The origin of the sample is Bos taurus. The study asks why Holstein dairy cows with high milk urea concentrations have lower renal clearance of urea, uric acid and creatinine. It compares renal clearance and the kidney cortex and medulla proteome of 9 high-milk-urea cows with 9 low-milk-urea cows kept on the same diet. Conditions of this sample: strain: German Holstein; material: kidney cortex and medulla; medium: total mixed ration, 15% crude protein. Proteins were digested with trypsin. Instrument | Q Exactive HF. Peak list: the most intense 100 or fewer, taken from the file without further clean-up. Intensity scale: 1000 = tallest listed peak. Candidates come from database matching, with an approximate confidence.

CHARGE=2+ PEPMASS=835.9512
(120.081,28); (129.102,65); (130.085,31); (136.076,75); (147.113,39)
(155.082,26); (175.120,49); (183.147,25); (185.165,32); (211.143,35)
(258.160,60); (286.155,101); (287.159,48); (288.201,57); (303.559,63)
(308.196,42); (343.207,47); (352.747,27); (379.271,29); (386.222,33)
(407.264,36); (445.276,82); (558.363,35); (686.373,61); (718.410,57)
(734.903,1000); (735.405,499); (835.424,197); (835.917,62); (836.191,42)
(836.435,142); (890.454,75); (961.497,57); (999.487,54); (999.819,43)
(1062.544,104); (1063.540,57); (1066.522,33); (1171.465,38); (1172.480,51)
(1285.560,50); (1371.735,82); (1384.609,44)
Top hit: TTPPLVTAGDSTLELR
ID confidence: 0.99
Monoisotopic mass: 1669.8887 Da
Precursor error: -0.5 ppm
Cleavages seen: 8 of 15
Protein: Transmembrane glycoprotein NMB (GPNMB, A0AAA9T0T2)
Marked peaks: y1 (175.120); internal PL-28 (183.147); internal PL (211.143); y2 (288.201); internal PPL (308.196); internal PPLV (407.264); y13^2+ (686.373); y6 (718.410); y14^2+ (734.903); y14^2+ 13C (735.405); y8 (890.454); y9 (961.497); y10 (1062.544); y10 13C (1063.540); y13 (1371.735)